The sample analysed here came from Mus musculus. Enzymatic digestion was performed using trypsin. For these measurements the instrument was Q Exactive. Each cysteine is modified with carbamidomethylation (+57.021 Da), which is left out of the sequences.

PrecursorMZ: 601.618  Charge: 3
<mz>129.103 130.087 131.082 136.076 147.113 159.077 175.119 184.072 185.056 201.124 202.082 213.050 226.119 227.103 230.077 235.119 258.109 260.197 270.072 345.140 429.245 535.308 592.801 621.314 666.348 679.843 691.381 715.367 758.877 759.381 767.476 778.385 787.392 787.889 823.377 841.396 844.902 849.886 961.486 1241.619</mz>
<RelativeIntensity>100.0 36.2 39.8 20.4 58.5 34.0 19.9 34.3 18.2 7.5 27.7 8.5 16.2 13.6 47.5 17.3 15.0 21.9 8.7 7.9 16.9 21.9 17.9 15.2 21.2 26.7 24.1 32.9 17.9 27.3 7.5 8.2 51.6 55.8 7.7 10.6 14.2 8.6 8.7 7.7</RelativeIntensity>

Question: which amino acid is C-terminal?
Lysine (K).

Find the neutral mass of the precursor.
The m/z less the proton mass (1.00728), all multiplied by 3, is 1801.832 Da.

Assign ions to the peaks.
| m/z | ion |
|---|---|
| 147.113 | y1 +K |
| 260.197 | y2 +L |
| 535.308 | y5 +SST |
| 666.348 | y6 +M |
| 679.843 | y11(2+) |
| 715.367 | y12(2+) +A |
| 758.877 | y13(2+) +S |
| 787.392 | y14(2+) +G |
| 844.902 | y15(2+) +D |
| 230.077 | b2 +ND |
| 129.103 | y1-H2O |
| 130.087 | y1-NH3 |
| 778.385 | y14-H2O(2+) |
| 213.050 | b2-NH3 |
| 270.072 | b3-NH3 |
| 202.082 | a2 |
| 131.082 | internal SA-CO |
| 159.077 | internal SA |
| 345.140 | internal GSAE |
| 136.076 | Y immonium |
| 759.381 | y13(2+) 13C |
| 787.889 | y14(2+) 13C |

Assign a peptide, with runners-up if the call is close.
- NDGSAERPYFMSSTLK (firm)

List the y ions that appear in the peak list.
y1, y2, y5, y6, y11, y12, y13, y14 and y15.